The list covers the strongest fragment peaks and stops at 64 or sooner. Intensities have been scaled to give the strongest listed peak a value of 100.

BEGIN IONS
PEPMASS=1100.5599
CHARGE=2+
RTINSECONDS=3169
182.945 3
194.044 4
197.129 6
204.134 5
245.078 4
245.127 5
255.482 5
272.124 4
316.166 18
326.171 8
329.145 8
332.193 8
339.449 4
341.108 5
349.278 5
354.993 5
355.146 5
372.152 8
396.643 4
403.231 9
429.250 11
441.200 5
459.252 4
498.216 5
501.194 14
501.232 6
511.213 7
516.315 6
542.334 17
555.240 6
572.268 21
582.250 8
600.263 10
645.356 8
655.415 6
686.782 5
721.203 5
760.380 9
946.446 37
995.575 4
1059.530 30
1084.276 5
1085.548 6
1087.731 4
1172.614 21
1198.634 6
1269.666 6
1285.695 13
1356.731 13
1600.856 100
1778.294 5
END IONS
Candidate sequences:
1. AAEDGGVPFALILGEDELAQGK: confident
Explained intensity: 74%
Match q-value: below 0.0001
Matched peaks: 204.134: y2 | 332.193: y3 | 403.231: y4 | 516.315: y5 | 645.356: y6 | 760.380: y7 | 946.446: y9 | 1059.530: y10 | 1172.614: y11 | 1285.695: y12 | 1356.731: y13 | 1600.856: y15 | 272.124: b3 | 501.194: b6 | 600.263: b7 | 582.250: b7-H2O | 572.268: a7 | 197.129: int VP | 245.078: int ED | 245.127: int PF | 316.166: int PFA | 329.145: int DGGV | 429.250: int PFAL | 542.334: int PFALI | 655.415: int PFALIL

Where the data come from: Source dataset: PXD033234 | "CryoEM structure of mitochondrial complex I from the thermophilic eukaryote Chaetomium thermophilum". Material from Thermochaetoides thermophila was analysed. Conditions of this sample: material: purified mitochondrial complex I. The digestion used trypsin. Recorded with HCD fragmentation (instrument: Orbitrap Fusion Lumos).